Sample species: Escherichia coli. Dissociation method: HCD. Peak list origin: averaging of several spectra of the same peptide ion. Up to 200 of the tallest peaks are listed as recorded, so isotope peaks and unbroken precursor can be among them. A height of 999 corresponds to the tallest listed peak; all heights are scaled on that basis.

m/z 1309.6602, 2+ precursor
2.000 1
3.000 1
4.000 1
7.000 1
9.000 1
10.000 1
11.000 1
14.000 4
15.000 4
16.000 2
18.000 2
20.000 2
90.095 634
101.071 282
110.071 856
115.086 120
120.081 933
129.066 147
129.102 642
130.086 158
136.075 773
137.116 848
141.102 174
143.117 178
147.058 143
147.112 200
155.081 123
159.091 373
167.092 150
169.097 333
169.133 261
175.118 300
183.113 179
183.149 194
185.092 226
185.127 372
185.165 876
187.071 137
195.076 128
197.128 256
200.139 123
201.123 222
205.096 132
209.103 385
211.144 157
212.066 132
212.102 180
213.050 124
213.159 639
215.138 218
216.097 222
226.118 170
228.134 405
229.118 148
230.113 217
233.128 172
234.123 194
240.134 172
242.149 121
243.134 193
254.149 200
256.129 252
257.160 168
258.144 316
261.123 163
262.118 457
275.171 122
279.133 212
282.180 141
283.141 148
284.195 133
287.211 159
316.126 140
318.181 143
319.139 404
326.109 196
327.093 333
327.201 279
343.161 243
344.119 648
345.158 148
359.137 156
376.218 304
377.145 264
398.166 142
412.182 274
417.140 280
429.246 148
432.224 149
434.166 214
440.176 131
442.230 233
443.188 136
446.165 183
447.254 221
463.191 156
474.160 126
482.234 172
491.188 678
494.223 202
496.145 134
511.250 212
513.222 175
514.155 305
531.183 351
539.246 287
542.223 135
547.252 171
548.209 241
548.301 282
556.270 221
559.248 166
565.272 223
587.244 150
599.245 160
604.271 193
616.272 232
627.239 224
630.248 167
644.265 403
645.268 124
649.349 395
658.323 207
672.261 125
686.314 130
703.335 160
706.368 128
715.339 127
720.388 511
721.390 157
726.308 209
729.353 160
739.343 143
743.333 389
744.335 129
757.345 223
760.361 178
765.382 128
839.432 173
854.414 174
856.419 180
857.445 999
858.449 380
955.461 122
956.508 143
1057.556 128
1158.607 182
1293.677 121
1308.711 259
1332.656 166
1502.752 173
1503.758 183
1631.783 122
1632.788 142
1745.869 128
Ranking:
  VINDNFGIIEGLM[Carboxy]TTVHATTATQK: 99%
Formula: C113H184N30O39S | Theoretical neutral mass: 2617.3058 Da | Protein's organism: Escherichia coli | Order not shown by the fragments: V1-I2, E10-M13
Matched peaks:
857.445 → y8
120.081 → Imm-F
185.165 → a2
110.071 → Imm-H
491.188 → int. NDNF
344.119 → int. NDN
129.102 → y1-H2O
213.159 → b2
720.388 → y7
319.139 → int. NFG
649.349 → y6
743.333 → b7-NH3
858.449 → y8 isotope
258.144 → y2-NH3
376.218 → y3
539.246 → b5-NH3
548.301 → y5
101.071 → Imm-Q
327.201 → b3
377.145 → int. DNF
343.161 → int. IND
442.230 → b4
447.254 → y4
556.270 → b5
434.166 → int. DNFG
658.323 → y12-H2O++
147.112 → y1
1158.607 → y11
856.419 → b8-NH3
760.361 → b7
839.432 → y8-H2O
257.160 → y2-H2O
703.335 → b6
130.086 → y1-NH3
721.390 → y7 isotope
432.224 → int. NFGI
429.246 → y4-H2O
318.181 → int. FGI
956.508 → y9
1632.788 → y15
284.195 → int. GII
686.314 → b6-NH3
744.335 → b7-NH3 isotope
1057.556 → y10
1745.869 → y16
275.171 → y2